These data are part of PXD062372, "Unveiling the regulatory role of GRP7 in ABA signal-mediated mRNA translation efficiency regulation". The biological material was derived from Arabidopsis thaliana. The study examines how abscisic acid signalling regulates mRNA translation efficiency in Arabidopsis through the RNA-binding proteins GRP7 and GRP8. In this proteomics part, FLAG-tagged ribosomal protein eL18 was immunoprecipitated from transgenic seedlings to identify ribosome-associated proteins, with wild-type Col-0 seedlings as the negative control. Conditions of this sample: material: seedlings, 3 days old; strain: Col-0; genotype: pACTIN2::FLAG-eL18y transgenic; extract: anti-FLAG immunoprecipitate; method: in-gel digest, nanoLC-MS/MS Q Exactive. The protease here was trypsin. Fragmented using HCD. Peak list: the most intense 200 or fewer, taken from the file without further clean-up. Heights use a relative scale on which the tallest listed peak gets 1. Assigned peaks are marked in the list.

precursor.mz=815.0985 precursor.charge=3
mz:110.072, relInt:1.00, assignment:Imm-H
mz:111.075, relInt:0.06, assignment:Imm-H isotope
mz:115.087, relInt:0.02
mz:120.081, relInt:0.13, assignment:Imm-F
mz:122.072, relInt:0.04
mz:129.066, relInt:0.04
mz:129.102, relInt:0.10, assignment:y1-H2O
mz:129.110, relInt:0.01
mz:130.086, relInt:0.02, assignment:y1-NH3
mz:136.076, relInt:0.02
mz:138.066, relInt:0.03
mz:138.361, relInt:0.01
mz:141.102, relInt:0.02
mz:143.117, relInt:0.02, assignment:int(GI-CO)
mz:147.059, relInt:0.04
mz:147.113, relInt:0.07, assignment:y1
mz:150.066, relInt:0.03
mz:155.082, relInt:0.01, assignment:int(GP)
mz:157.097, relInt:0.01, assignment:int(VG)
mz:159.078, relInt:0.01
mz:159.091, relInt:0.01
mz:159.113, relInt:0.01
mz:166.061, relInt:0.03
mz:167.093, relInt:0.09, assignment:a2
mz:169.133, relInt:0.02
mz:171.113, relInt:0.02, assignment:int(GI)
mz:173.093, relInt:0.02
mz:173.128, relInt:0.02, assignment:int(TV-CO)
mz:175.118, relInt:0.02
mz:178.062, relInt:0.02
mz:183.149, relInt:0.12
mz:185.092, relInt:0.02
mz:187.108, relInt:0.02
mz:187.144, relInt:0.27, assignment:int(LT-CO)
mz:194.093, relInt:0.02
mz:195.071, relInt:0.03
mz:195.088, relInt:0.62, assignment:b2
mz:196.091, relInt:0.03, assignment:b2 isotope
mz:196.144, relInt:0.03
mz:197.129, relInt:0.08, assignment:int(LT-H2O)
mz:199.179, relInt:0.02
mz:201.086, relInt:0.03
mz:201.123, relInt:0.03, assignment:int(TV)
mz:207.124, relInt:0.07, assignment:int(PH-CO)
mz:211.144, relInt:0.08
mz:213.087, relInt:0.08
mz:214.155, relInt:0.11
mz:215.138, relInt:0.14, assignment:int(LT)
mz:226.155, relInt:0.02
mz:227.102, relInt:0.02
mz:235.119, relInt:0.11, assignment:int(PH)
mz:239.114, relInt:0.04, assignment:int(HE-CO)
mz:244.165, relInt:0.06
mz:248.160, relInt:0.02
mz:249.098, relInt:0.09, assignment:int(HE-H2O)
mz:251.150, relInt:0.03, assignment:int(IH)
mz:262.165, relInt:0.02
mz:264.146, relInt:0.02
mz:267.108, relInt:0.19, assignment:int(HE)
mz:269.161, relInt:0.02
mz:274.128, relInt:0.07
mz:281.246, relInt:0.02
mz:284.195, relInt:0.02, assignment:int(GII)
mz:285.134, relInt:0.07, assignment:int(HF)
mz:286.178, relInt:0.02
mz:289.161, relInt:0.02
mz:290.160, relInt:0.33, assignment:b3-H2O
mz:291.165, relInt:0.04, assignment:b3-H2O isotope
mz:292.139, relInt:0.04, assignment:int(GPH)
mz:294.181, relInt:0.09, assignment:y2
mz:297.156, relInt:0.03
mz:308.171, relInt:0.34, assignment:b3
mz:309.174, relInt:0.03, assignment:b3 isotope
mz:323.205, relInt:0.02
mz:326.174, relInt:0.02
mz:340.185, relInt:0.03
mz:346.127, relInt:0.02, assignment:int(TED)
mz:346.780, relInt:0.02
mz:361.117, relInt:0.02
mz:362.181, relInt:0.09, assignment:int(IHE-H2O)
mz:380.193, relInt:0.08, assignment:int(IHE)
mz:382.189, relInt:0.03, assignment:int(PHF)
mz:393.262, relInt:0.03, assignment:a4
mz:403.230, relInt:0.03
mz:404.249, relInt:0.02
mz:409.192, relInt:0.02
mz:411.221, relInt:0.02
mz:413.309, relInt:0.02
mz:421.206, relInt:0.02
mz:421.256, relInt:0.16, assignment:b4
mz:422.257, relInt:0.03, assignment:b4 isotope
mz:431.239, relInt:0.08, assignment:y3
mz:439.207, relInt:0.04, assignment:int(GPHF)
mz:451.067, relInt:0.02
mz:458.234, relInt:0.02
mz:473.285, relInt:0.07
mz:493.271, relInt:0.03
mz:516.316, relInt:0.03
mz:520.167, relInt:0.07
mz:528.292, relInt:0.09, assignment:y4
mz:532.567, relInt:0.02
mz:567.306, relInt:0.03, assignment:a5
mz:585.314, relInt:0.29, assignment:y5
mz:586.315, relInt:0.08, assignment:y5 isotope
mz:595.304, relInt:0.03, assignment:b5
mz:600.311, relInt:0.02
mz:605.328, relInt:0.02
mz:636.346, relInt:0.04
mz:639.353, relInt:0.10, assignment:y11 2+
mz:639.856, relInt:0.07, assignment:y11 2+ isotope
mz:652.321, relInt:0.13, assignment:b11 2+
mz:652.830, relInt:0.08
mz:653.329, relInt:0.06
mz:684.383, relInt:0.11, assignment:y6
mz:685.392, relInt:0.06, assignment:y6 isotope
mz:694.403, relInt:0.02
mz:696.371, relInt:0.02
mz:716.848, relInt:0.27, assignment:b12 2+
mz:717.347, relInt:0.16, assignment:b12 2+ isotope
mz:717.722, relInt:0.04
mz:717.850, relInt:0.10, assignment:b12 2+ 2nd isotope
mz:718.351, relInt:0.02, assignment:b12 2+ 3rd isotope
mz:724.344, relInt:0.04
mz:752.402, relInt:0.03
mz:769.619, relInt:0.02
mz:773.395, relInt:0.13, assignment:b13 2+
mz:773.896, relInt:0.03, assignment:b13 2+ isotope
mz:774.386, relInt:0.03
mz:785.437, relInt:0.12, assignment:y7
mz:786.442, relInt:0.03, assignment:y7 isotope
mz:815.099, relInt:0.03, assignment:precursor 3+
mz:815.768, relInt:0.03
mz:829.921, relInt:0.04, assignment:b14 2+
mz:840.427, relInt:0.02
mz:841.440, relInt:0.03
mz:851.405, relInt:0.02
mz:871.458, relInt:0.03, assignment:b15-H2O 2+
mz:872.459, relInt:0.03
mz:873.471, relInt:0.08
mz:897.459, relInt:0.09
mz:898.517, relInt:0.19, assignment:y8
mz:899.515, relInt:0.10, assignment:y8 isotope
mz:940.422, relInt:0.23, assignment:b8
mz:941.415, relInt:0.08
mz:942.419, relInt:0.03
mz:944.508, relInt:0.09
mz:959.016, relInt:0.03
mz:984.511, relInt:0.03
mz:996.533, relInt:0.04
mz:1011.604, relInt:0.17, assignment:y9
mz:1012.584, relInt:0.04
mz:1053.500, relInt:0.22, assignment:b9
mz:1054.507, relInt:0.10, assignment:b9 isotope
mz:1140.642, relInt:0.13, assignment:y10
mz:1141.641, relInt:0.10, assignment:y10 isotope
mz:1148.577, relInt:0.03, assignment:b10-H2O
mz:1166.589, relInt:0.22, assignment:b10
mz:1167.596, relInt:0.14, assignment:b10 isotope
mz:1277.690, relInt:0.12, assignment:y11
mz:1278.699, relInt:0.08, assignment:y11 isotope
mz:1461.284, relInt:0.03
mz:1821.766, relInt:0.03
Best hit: HGIIC(pam)TEDLIHEILTVGPHFK
Est. probability: 0.90
Share of listed intensity explained: 75%; Cleavages seen: 17 of 20; Source protein: Large ribosomal subunit protein uL30y (RPL7B, P60040); Precursor neutral mass: 2442.274 Da; Stretches of unproven order: H1-G2, T6-D8